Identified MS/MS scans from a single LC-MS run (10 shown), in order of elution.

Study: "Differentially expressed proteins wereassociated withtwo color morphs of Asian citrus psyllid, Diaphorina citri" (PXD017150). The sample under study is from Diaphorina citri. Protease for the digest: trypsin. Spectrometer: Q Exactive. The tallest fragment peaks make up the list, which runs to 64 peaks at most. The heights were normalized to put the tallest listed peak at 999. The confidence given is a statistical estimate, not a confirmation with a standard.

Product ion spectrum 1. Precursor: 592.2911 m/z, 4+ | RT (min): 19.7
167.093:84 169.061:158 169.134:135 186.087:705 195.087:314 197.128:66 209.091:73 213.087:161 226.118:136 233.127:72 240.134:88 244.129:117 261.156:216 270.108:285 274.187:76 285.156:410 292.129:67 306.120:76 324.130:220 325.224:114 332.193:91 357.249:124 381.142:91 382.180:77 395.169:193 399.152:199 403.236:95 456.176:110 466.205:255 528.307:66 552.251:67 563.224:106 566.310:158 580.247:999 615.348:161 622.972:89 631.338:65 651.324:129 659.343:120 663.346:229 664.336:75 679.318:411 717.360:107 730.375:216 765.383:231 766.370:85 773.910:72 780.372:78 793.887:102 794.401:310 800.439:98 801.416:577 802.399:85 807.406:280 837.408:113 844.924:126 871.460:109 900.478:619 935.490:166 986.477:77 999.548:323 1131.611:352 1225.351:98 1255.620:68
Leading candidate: GHEAANVTGPDGEPVKGSPYAANK (firm)
Assigned peaks: 261.16 [y2] | 332.19 [y3] | 403.24 [y4] | 663.35 [y6] | 807.41 [y8] | 935.49 [y9] | 1131.61 [y11] | 566.31 [y11++] | 659.34 [y13++] | 765.38 [y15++] | 793.89 [y16++] | 195.09 [b2] | 324.13 [b3] | 395.17 [b4] | 466.21 [b5] | 580.25 [b6] | 679.32 [b7] | 780.37 [b8] | 244.13 [y2-NH3] | 306.12 [b3-H2O] | 563.22 [b6-NH3] | 167.09 [a2] | 552.25 [a6] | 651.32 [a7] | 169.13 [internal PV-CO] | 197.13 [internal PV] | 213.09 [internal PD] | 270.11 [internal GPD] | 325.22 [internal PVK] | 399.15 [internal PDGE]
Probably mixed in: GQVVADSGNPIK [z=2] - 186.09 [b2] | 285.16 [b3] | 357.25 [y3] | 615.35 [y6] | 730.38 [y7] | 900.48 [y9] | 999.55 [y10]

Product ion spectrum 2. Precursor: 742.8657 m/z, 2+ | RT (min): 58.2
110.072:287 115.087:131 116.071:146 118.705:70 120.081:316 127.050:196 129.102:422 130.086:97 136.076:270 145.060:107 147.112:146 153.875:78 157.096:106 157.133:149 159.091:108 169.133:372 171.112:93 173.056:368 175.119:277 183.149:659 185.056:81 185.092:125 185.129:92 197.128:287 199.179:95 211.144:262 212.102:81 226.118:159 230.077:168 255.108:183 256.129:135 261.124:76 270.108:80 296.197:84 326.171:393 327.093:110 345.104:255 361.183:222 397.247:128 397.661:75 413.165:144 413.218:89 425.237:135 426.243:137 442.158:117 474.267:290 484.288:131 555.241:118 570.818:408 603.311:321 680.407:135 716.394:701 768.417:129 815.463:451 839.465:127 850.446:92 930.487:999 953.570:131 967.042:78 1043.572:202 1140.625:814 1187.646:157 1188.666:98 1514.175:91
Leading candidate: GDGDPIDVLEIGER (firm)
Assigned peaks: 175.12 [y1] | 361.18 [y3] | 474.27 [y4] | 603.31 [y5] | 716.39 [y6] | 815.46 [y7] | 930.49 [y8] | 1043.57 [y9] | 1140.63 [y10] | 570.82 [y10++] | 173.06 [b2] | 230.08 [b3] | 345.10 [b4] | 442.16 [b5] | 555.24 [b6] | 327.09 [b4-H2O] | 145.06 [a2] | 171.11 [internal IG] | 183.15 [internal PI-CO] | 211.14 [internal PI] | 270.11 [internal GDP] | 326.17 [internal DPI] | 425.24 [internal PIDV]

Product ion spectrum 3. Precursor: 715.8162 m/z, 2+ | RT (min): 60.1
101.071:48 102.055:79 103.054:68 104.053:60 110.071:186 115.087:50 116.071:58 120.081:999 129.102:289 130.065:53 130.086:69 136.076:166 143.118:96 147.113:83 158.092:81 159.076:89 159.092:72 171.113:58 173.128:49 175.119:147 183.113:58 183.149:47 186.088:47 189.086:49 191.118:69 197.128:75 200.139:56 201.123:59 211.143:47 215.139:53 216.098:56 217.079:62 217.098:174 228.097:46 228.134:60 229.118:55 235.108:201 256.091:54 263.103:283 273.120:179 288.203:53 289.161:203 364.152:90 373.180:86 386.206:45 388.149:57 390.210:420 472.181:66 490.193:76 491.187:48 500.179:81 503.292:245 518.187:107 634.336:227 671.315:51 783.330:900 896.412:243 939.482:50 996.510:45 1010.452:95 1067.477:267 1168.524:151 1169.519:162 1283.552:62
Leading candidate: FDTGNLC(mmts)MITGGR (firm)
Assigned peaks: 175.12 [y1] | 289.16 [y3] | 390.21 [y4] | 503.29 [y5] | 634.34 [y6] | 783.33 [y7] | 896.41 [y8] | 1010.45 [y9] | 1067.48 [y10] | 1168.52 [y11] | 1283.55 [y12] | 263.10 [b2] | 364.15 [b3] | 158.09 [y1-NH3] | 373.18 [y4-NH3] | 518.19 [b5-NH3] | 235.11 [a2] | 159.08 [internal TG] | 189.09 [internal DT-CO] | 197.13 [internal IT-H2O] | 200.14 [internal NL-CO] | 215.14 [internal IT] | 216.10 [internal TGG] | 217.08 [internal DT] | 228.13 [internal NL] | 273.12 [internal TGN] | 386.21 [internal TGNL] | 388.15 [internal DTGN] | 104.05 [M immonium] | 120.08 [F immonium] | 1169.52 [y11 M+1]

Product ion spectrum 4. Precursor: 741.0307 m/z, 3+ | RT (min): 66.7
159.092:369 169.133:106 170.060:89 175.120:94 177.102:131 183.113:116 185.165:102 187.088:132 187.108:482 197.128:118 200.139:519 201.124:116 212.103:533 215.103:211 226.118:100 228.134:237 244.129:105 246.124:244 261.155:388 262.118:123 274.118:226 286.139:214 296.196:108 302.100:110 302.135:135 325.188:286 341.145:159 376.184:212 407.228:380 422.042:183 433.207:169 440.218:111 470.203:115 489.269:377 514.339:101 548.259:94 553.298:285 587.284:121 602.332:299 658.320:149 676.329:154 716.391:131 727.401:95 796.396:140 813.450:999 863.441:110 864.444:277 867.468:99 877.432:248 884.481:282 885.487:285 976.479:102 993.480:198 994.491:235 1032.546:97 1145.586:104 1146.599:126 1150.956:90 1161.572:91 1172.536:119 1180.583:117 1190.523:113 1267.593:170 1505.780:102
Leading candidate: FGLDATAVGDEGGFAPNILDNK (good)
Assigned peaks: 261.16 [y2] | 376.18 [y3] | 489.27 [y4] | 716.39 [y6] | 813.45 [y7] | 407.23 [y7++] | 884.48 [y8] | 1145.59 [y11] | 433.21 [b4] | 676.33 [b7] | 1190.52 [b13] | 244.13 [y2-NH3] | 867.47 [y8-NH3] | 187.09 [b2-H2O] | 587.28 [b6-H2O] | 658.32 [b7-H2O] | 1172.54 [b13-H2O] | 177.10 [a2] | 228.13 [internal AVG] | 262.12 [internal GGF] | 286.14 [internal GLD] | 325.19 [internal PNI] | 553.30 [internal PNILD] | 885.49 [y8 M+1]

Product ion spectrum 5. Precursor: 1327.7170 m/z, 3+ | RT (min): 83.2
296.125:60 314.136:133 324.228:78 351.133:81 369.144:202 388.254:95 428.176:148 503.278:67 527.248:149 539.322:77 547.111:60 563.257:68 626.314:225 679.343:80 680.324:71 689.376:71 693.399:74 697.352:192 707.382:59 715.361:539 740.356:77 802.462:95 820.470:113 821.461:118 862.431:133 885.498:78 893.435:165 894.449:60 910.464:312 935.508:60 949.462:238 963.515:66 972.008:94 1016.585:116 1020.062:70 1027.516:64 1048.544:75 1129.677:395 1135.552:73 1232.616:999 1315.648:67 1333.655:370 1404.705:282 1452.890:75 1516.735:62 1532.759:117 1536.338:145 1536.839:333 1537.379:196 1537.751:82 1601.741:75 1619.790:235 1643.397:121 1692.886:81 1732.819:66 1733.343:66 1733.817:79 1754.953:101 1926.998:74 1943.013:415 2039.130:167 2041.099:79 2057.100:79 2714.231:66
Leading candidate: GLNPTDVNVPVIGGHAGITIIPLISQATPSVSFPDDQLK (good)
Assigned peaks: 388.25 [y3] | 503.28 [y4] | 715.36 [y6] | 862.43 [y7] | 949.46 [y8] | 1135.55 [y10] | 1232.62 [y11] | 1333.66 [y12] | 1404.71 [y13] | 1532.76 [y14] | 1619.79 [y15] | 1943.01 [y18] | 972.01 [y18++] | 1536.34 [y30++] | 697.35 [b7] | 910.46 [b9] | 963.52 [b20++] | 2039.13 [b21] | 1020.06 [b21++] | 1315.65 [y12-H2O] | 679.34 [b7-H2O] | 680.32 [b7-NH3] | 893.44 [b9-NH3] | 296.13 [internal PTD-H2O] | 314.14 [internal PTD] | 324.23 [internal IIP] | 428.18 [internal NPTD] | 527.25 [internal PTDVN] | 539.32 [internal PLISQ] | 626.31 [internal PTDVNV] | 1536.84 [y30++ M+1]

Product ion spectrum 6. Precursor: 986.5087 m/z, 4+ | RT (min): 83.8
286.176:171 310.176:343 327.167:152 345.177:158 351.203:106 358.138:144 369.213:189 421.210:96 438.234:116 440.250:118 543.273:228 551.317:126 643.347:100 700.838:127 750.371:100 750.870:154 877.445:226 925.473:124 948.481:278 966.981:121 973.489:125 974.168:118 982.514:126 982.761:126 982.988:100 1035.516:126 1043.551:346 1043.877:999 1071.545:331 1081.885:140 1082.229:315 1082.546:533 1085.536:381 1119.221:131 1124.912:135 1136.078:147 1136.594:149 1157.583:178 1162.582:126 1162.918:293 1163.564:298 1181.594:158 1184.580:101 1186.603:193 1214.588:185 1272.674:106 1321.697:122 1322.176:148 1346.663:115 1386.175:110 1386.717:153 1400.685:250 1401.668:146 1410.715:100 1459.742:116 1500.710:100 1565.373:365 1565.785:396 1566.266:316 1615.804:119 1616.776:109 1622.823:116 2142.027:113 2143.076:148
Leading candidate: IATTANQDPLFETTGLKPLFGIDVWEHAYYLQYK (good)
Assigned peaks: 310.18 [y2] | 438.23 [y3] | 551.32 [y4] | 877.45 [y6] | 948.48 [y7] | 1085.54 [y8] | 543.27 [y8++] | 1214.59 [y9] | 1400.69 [y10] | 700.84 [y10++] | 750.37 [y11++] | 1071.55 [y17++] | 1321.70 [y22++] | 1459.74 [y24++] | 973.49 [y24+++] | 1043.55 [y26+++] | 1081.89 [y27+++] | 1162.58 [y29+++] | 286.18 [b3] | 421.21 [y3-NH3] | 369.21 [b4-H2O] | 440.25 [b5-H2O] | 345.18 [internal ATTA] | 358.14 [internal NQD] | 643.35 [internal PLFGID] | 750.87 [y11++ M+1] | 1043.88 [y26+++ M+1] | 1082.23 [y27+++ M+1] | 1162.92 [y29+++ M+1]

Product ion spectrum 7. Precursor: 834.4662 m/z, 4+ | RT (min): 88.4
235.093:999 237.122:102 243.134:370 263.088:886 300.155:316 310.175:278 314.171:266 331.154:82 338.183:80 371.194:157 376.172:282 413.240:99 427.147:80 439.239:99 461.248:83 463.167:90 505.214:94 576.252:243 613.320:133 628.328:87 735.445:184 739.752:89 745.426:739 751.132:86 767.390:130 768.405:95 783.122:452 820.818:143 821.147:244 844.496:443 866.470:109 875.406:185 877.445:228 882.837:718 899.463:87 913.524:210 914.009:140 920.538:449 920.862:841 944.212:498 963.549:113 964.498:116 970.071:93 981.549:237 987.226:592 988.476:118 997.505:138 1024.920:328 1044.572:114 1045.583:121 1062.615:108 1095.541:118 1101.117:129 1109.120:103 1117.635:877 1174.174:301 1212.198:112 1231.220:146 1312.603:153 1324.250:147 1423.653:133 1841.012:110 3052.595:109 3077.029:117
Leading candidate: C(mmts)LIEALDAILPPSRPTEKPLRLPLQDVYK (good)
Assigned peaks: 310.18 [y2] | 735.45 [y12++] | 1117.64 [y19++] | 745.43 [y19+++] | 1174.17 [y20++] | 783.12 [y20+++] | 820.82 [y21+++] | 844.50 [y22+++] | 882.84 [y23+++] | 920.54 [y24+++] | 944.21 [y25+++] | 987.23 [y26+++] | 1024.92 [y27+++] | 1062.62 [y28+++] | 263.09 [b2] | 376.17 [b3] | 505.21 [b4] | 576.25 [b5] | 875.41 [b8] | 988.48 [b9] | 1109.12 [y19-NH3++] | 235.09 [a2] | 243.13 [internal IE] | 300.16 [internal ALD] | 314.17 [internal IEA] | 371.19 [internal ALDA] | 413.24 [internal LDAI] | 821.15 [y21+++ M+1]

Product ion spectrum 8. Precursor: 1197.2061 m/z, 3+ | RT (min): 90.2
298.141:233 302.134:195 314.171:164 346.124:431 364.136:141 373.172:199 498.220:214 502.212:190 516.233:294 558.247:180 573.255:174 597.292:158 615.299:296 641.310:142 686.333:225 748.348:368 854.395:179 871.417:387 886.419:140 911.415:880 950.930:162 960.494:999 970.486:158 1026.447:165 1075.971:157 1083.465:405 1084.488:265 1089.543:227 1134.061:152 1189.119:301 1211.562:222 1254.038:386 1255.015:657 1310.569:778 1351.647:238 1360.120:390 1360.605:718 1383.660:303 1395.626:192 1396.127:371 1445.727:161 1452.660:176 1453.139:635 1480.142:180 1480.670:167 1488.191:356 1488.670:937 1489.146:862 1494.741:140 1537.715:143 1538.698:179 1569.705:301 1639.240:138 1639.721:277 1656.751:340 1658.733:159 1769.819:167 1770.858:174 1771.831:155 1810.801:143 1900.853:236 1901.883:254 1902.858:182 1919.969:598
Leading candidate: AEISDVANAVLDGADC(mmts)VMLSGETAKGDYPVEC(mmts)VR (firm)
Assigned peaks: 748.35 [y6] | 911.42 [y7] | 1026.45 [y8] | 1083.47 [y9] | 1211.56 [y10] | 1383.66 [y12] | 1569.71 [y14] | 1656.75 [y15] | 1769.82 [y16] | 1900.85 [y17] | 950.93 [y17++] | 1254.04 [y23++] | 1310.57 [y24++] | 1360.12 [y25++] | 1395.63 [y26++] | 1452.66 [y27++] | 1537.72 [y29++] | 314.17 [b3] | 516.23 [b5] | 615.30 [b6] | 686.33 [b7] | 871.42 [b9] | 970.49 [b10] | 1658.73 [b32++] | 1639.72 [y15-NH3] | 498.22 [b5-H2O] | 597.29 [b6-H2O] | 854.40 [b9-NH3] | 302.13 [internal SDV] | 373.17 [internal SDVA] | 1396.13 [y26++ M+1]

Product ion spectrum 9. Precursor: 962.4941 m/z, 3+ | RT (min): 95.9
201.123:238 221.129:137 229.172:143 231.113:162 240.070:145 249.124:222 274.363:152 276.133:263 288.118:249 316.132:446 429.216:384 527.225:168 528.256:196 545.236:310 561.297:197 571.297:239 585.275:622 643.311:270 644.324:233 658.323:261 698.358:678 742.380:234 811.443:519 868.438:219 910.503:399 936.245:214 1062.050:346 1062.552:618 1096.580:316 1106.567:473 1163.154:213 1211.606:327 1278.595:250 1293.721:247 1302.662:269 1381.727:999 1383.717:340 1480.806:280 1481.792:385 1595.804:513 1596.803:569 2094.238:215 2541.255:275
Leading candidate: GAFTGELSPAM(ox)LVDVGIDWVILGHSER (good)
Assigned peaks: 528.26 [y4] | 585.28 [y5] | 698.36 [y6] | 811.44 [y7] | 910.50 [y8] | 1096.58 [y9] | 1211.61 [y10] | 1381.73 [y12] | 1480.81 [y13] | 1595.80 [y14] | 1062.05 [y19++] | 276.13 [b3] | 545.24 [b6-H2O] | 658.32 [b7-H2O] | 201.12 [internal LS] | 221.13 [internal FT-CO] | 231.11 [internal FT-H2O] | 249.12 [internal FT] | 288.12 [internal TGE] | 316.13 [internal PAM(ox)] | 429.22 [internal PAM(ox)L] | 643.31 [internal PAM(ox)LVD] | 1062.55 [y19++ M+1] | 1596.80 [y14 M+1]

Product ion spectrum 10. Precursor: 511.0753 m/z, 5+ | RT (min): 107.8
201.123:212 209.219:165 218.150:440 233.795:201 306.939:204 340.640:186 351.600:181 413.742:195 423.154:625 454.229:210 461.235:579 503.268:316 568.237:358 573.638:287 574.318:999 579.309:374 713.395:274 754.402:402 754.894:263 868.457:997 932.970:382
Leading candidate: RKLEGELQTLHSDLDELLNEAK (good)
Assigned peaks: 218.15 [y2] | 461.24 [y4] | 574.32 [y5] | 713.40 [b6] | 413.74 [b7++] | 754.40 [b13++] | 503.27 [b13+++] | 868.46 [b15++] | 579.31 [b15+++] | 932.97 [b16++] | 201.12 [y2-NH3]